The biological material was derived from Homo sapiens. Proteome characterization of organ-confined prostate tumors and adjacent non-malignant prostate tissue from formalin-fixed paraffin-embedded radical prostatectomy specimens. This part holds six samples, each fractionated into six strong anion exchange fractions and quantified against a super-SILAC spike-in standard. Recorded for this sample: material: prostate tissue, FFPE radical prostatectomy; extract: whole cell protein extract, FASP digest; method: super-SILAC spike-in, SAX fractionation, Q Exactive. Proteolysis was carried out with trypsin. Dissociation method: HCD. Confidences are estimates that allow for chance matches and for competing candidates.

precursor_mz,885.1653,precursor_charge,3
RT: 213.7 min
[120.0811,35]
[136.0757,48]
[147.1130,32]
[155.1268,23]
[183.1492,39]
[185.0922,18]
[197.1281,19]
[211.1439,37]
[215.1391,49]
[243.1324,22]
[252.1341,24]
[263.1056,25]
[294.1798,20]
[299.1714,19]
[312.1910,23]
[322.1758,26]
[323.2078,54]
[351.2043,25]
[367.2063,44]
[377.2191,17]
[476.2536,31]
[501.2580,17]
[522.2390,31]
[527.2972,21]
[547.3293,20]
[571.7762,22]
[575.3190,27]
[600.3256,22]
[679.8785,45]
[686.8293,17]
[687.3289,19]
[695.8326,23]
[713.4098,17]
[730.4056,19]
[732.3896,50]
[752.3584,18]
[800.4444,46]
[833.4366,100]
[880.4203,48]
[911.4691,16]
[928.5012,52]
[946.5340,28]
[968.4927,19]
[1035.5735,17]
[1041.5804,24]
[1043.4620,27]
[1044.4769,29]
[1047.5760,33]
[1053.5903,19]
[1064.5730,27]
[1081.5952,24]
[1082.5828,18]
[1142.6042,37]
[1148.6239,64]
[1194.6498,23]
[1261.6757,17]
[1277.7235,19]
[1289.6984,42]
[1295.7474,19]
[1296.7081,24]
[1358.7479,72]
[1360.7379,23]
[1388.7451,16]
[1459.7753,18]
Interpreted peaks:
mz,ion
147.1130,y_1 +K
732.3896,y_6
833.4366,y_7 +T
946.5340,y_8 +L
1047.5760,y_9 +T
1148.6239,y_10 +T
1261.6757,y_11 +I
1358.7479,y_12 +P
679.8785,y_12^2+
1459.7753,y_13 +T
730.4056,y_13^2+
968.4927,b_8
1081.5952,b_9 +L
1194.6498,b_10 +L
928.5012,y_8-H2O
1064.5730,b_9-NH3
1277.7235,b_11-H2O
1053.5903,a_9
294.1798,LTP-H2O internal
312.1910,LTP internal
Rank 1: [Carbamyl]-ELPSLEQKLLTPITTLTSEQIQK (high)
PTMs: carbamylation on the N-terminus | Calculated mass: 2652.4586 Da | Matched intensity: 37% | Cleavages seen: 11 of 22 | Organism: Homo sapiens | Observed mass: 2652.474 Da